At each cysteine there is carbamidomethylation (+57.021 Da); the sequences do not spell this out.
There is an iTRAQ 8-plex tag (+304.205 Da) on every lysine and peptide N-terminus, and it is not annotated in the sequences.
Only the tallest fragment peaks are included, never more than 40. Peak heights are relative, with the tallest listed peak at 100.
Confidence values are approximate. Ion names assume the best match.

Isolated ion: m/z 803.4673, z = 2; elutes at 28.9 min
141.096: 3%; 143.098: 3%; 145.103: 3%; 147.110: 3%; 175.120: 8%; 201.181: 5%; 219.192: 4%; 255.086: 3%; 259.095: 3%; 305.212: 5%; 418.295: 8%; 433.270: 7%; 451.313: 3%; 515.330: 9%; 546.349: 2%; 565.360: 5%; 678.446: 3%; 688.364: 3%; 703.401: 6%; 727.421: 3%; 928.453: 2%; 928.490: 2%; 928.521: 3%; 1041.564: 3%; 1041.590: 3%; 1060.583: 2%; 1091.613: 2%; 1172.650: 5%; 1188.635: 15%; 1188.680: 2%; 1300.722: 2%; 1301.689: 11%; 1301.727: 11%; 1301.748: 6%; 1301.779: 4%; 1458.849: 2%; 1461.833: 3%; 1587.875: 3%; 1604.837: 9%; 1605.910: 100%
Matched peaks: y1 +R = 175.120, y4 +LVQ = 515.330, y6 +PD = 727.421, y8 +SN = 928.490, y9 +I = 1041.564, y10 +F = 1188.635, b1 +L = 418.295, b2 +F = 565.360, b3 +I = 678.446, b7 = 1091.613, tag ion = 305.212
Best match: LFISNPDLVQR
Certainty: confident
Modifications: only the fixed ones | Bond coverage: 6 of 10 | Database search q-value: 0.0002 | Protein: NADH:flavin oxidoreductase/NADH oxidase N-terminal domain-containing protein (Ahy_Scaffold9g108598, A0A444WMX5) | Residues: 389-399 | Protein's organism: Arachis hypogaea | Residues whose order the peaks leave open: S4-N5, P6-D7, L8-Q10

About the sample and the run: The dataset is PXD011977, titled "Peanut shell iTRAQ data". The sample is from Arachis hypogaea. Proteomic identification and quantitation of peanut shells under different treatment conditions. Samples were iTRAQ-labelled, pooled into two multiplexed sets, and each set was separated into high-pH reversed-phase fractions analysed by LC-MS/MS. Proteolysis: trypsin. Data acquired on TripleTOF 5600.